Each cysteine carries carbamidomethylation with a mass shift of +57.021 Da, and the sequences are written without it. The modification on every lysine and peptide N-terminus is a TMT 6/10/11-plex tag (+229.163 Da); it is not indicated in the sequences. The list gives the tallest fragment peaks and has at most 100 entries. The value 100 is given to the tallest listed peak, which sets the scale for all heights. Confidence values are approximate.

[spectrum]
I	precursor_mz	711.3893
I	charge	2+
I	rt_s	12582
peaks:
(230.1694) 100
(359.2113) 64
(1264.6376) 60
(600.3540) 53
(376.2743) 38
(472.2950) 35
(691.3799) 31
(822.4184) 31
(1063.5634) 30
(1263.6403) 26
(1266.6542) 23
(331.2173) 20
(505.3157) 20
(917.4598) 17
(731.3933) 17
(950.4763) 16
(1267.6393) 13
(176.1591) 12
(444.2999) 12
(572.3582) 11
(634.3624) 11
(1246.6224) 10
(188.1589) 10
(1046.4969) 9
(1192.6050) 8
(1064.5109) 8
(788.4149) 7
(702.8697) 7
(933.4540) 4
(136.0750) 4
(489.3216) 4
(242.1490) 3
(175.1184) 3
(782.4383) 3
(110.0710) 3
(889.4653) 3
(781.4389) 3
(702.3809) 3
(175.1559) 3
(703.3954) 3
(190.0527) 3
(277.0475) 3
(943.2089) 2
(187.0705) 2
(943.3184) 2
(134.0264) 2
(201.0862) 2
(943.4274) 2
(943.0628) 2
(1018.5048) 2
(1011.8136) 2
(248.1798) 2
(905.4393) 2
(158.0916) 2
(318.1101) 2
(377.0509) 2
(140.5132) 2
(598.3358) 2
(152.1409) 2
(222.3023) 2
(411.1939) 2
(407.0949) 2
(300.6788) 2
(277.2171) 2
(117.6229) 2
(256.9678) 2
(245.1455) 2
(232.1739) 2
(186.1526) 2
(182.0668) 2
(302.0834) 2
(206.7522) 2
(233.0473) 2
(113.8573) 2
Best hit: ELQMGEEK (very strong, 99%)
Modified residues: only the fixed ones | Molecular formula: C55[13C]8H106N12[15N]2O20S | Explained intensity: 69% | Bond coverage: 7 of 7 | Measured neutral mass: 1420.764 Da | Order not fixed by the main ion series: none
Labelled peaks:
tag ion	230.17
b1	359.21
b3	600.35
y1	376.27
b2	472.30
y4	691.38
y5	822.42
y7	1063.56
a1	331.22
y2	505.32
b6	917.46
b4	731.39
y6	950.48
a2	444.30
a3	572.36
y3	634.36
b7	1046.50
b5	788.41
precursor-NH3 2+	702.87
y6-NH3	933.45
internal LQ	242.15
a6	889.47
precursor-H2O 2+	702.38
a4	703.40
internal GE	187.07
a7	1018.50
internal MGE	318.11

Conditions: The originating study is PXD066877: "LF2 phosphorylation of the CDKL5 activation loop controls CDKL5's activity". This one is from Chlamydomonas reinhardtii. The sample: method: TMT 6-plex, Q Exactive Plus. The protease used was trypsin. The peptide ions were fragmented by HCD.